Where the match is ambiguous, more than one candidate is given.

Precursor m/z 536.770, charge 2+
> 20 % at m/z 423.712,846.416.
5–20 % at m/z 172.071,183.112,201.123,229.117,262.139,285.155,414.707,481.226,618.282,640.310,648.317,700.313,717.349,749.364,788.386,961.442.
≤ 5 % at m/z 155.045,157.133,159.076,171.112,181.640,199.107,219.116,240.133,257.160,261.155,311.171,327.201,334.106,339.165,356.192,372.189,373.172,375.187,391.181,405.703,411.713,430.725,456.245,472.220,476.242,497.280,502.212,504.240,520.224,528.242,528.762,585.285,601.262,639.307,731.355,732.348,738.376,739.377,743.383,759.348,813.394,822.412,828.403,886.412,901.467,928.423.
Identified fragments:
261.155: y2
504.240: y4
618.282: y5
717.349: y6
788.386: y7
901.467: y8
172.071: b2
285.155: b3
356.192: b4
372.189: y3-18
373.172: y3-17
155.045: b2-17
339.165: b4-17
257.160: a3
Peptide call: GNLAVNNENK (secure)
Modified residues: none
Formula: C43H73N15O17
Protein match: Vacuolar protein 8 (VAC8, P39968)
Measured neutral mass: 1071.525 Da
Cleavage: one end was not made by the enzyme

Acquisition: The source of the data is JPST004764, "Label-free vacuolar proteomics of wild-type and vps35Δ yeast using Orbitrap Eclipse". Organism(s): Saccharomyces cerevisiae. Sample details: strain: BY4741; material: isolated vacuoles; genotype: vps35 deletion; time: stationary phase. The proteins underwent trypsin digestion. Instrument: Orbitrap Eclipse; fragmentation: HCD.